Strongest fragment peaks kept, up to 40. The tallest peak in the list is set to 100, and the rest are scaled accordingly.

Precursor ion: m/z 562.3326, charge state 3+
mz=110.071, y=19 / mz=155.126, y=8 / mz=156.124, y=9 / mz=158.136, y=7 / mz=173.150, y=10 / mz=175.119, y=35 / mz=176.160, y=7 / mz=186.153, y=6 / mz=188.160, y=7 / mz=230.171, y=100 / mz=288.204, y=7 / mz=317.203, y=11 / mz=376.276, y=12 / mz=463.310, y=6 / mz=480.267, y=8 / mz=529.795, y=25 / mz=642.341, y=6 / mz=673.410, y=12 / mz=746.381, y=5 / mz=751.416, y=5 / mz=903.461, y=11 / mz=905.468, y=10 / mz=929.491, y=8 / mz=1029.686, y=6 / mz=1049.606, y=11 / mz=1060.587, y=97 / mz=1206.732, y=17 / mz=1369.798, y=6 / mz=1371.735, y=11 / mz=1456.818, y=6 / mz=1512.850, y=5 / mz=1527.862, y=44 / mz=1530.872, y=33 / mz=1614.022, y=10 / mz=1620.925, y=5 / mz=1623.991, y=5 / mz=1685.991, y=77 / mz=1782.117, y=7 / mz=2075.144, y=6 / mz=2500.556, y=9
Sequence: [TMT6plex]-SYPK[TMT6plex]SNSSK[TMT6plex]
Confidence: highly likely
PTMs: a TMT 6/10/11-plex tag on the N-terminus, a TMT 6/10/11-plex tag on K4 and a TMT 6/10/11-plex tag on K9 | Elemental formula: C66[13C]12H128N15[15N]3O22 | Calculated monoisotopic mass: 1683.9764 Da | Precursor mass error: -0.3 ppm | Matched intensity: 21% | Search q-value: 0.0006 | From protein: Claudin-7 (CLDN7, O95471) | Location: 200-208 | Protein's organism: Homo sapiens | Neutral mass: 1683.976 Da | Order not fixed by the main ion series: P3-K4, S5-S7
Ion assignments:
mz=110.071, y=19, label=unknown / mz=155.126, y=8, label=unknown / mz=156.124, y=9, label=unknown / mz=158.136, y=7, label=unknown / mz=173.150, y=10, label=unknown / mz=175.119, y=35, label=unknown / mz=176.160, y=7, label=unknown / mz=186.153, y=6, label=unknown / mz=188.160, y=7, label=unknown / mz=230.171, y=100, label=cleaved tag / mz=288.204, y=7, label=unknown / mz=317.203, y=11, label=b1 / mz=376.276, y=12, label=y1 / mz=463.310, y=6, label=y2 / mz=480.267, y=8, label=b2 / mz=529.795, y=25, label=unknown / mz=642.341, y=6, label=unknown / mz=673.410, y=12, label=unknown / mz=746.381, y=5, label=unknown / mz=751.416, y=5, label=y5 / mz=903.461, y=11, label=unknown / mz=905.468, y=10, label=unknown / mz=929.491, y=8, label=unknown / mz=1029.686, y=6, label=unknown / mz=1049.606, y=11, label=unknown / mz=1060.587, y=97, label=unknown / mz=1206.732, y=17, label=unknown / mz=1369.798, y=6, label=unknown / mz=1371.735, y=11, label=unknown / mz=1456.818, y=6, label=unknown / mz=1512.850, y=5, label=unknown / mz=1527.862, y=44, label=unknown / mz=1530.872, y=33, label=unknown / mz=1614.022, y=10, label=unknown / mz=1620.925, y=5, label=unknown / mz=1623.991, y=5, label=unknown / mz=1685.991, y=77, label=unknown / mz=1782.117, y=7, label=unknown / mz=2075.144, y=6, label=unknown / mz=2500.556, y=9, label=unknown

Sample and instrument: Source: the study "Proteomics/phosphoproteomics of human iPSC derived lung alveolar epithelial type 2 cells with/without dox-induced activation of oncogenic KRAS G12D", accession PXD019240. The sample originates from Homo sapiens. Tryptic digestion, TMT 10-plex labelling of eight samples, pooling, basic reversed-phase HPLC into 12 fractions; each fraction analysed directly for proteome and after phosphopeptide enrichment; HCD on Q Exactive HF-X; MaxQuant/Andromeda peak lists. Sample conditions: strain: iPSC line with NKX2-1 GFP and SFTPC tdTomato reporters; material: iPSC-derived alveolar epithelial type 2 cells; genotype: doxycycline-inducible KRAS G12D in AAVS1; extract: whole proteome; tmt mix: doxycycline vs vehicle. Peptides were produced with trypsin as the protease. Instrument | Q Exactive HF-X. Fragment peaks have been charge-reduced to 1+ wherever their charge could be determined.